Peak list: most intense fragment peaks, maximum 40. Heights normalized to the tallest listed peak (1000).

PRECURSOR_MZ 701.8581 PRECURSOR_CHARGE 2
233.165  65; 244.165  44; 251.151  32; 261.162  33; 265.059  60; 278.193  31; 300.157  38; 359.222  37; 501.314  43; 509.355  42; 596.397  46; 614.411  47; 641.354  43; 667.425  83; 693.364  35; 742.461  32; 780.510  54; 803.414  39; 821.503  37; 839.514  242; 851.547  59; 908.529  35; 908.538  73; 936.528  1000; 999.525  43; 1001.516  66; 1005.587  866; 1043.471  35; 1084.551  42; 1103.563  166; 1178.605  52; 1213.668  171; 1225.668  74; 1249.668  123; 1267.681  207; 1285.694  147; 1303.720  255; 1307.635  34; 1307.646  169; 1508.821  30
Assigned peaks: 244.17 is y2 +PK; 501.31 is y4 +TR; 742.46 is y6 +QL; 839.51 is y7 +P; 1103.56 is y9 +PS[Phospho]; 300.16 is b3 +GEI; 596.40 is y5-18; 821.50 is y7-18; 908.53 is y8-98; 1005.59 is y9-98
Leading candidate: GEIPS[Phospho]PQLTRPK [99%]
PTMs: phosphorylation on S5
Calculated mass: 1401.7017 Da
Intensity explained: 33%
Backbone bonds with an ion: 5 of 11
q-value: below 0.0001
From protein: Isoform 6 of Ankyrin repeat and KH domain-containing protein 1 (ANKHD1, Q8IWZ3-6)
Species: Homo sapiens
Neutral mass: 1401.702 Da
Residues the ladder does not order: G1-I3, P4-S5, Q7-L8, T9-R10, P11-K12

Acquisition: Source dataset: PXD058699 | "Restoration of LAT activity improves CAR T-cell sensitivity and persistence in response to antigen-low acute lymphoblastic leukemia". Taxonomy: Homo sapiens. The proteins underwent trypsin digestion. Acquisition instrument: Q Exactive HF-X. Peaks come from MaxQuant's processed lists, in which most multiply charged fragments are given as 1+.